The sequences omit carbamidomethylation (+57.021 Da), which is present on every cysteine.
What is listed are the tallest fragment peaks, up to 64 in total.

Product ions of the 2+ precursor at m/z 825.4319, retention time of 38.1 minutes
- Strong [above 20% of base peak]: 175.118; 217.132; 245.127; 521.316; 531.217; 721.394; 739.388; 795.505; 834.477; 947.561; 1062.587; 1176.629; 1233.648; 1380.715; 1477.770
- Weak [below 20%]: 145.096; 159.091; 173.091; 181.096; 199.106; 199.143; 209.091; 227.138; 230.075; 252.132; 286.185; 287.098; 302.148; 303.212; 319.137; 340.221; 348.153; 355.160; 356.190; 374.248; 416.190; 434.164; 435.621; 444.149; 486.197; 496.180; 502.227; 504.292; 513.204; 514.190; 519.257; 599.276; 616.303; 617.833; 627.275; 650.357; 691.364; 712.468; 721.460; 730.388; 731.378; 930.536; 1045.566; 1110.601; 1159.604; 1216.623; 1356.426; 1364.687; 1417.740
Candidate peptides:
1) ATPFGNDLLAEFAKR: 0.99
Modified residues: none
Elemental formula: C75H116N20O22
Calculated mass: 1648.8573 Da
Mass error: -4.9 ppm
Share of listed intensity explained: 80%
Precursor neutral mass: 1648.849 Da
Fragment ions: 145.10: a2, 173.09: b2, 175.12: y1, 181.10: TP-H2O internal, 199.11: TP internal, 217.13: PF-CO internal, 230.08: ND internal, 245.13: PF internal, 252.13: b3-H2O, 286.19: y2-NH3, 287.10: GND internal, 302.15: PFG internal, 303.21: y2, 319.14: FGN internal, 348.15: AEF internal, 374.25: y3, 416.19: PFGN internal, 434.16: FGND internal, 504.29: y4-NH3, 521.32: y4, 531.22: PFGND internal, 650.36: y5, 721.39: y6, 730.39: y13-H2O²⁺, 739.39: y13²⁺, 834.48: y7, 930.54: y8-NH3, 947.56: y8, 1045.57: y9-NH3, 1062.59: y9, 1159.60: y10-NH3, 1176.63: y10, 1216.62: y11-NH3, 1233.65: y11, 1380.72: y12, 1477.77: y13

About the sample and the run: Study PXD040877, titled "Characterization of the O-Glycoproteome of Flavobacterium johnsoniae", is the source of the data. The biological material was derived from Flavobacterium johnsoniae UW101. Recorded for this sample: strain: UW101; material: soluble fraction; extract: SDS-PAGE gel bands, trypsin digest. The peptides come from proteins digested with trypsin. Data acquired on Orbitrap Fusion Lumos.